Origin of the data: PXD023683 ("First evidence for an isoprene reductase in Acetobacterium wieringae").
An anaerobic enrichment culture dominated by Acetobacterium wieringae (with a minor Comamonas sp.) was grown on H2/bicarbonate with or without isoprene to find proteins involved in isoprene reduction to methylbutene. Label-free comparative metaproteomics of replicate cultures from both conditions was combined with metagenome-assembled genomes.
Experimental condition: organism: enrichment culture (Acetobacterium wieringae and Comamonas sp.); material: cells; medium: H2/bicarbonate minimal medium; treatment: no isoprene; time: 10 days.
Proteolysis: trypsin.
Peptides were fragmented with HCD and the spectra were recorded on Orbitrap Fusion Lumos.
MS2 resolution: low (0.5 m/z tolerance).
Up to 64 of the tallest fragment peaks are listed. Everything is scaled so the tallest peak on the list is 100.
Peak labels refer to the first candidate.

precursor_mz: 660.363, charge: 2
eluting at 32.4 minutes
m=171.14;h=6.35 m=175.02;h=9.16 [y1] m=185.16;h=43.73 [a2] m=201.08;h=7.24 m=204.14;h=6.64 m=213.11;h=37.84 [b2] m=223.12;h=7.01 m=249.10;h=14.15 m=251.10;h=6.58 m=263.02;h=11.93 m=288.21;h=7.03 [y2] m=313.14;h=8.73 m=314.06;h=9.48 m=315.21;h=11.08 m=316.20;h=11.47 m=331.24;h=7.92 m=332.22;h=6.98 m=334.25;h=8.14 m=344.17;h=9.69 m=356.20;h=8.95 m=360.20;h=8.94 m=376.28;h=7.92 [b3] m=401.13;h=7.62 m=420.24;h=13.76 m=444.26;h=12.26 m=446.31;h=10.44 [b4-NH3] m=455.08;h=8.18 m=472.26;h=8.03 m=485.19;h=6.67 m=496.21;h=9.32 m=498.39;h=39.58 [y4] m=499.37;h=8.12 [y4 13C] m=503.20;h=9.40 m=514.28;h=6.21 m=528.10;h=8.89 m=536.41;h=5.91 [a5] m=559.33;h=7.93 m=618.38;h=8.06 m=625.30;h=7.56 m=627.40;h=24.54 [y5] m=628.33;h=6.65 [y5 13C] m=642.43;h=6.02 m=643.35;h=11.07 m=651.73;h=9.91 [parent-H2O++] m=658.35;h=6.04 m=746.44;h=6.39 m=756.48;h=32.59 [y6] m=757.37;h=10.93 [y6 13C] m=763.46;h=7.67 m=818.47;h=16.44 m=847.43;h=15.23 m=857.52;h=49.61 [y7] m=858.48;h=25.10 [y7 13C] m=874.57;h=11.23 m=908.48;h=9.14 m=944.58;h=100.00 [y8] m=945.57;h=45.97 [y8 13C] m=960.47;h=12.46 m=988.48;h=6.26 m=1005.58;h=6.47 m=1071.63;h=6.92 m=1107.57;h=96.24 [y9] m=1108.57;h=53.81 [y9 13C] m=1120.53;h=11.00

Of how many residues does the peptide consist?
Length: 11 residues.

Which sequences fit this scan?
VLYSTEEPIIR
ID confidence: secure, 99%
Other contenders: nothing close

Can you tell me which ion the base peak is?
The peak at m/z 944.58 is assigned to y8, which represents the last 8 residues (STEEPIIR), charge 1+.

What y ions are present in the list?
y1, y2, y4, y5, y6, y7, y8 and y9.

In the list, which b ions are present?
b2 and b3.

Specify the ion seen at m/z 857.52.
At m/z 857.52 the ion is y7, which denotes the last 7 residues (TEEPIIR), charge 1+.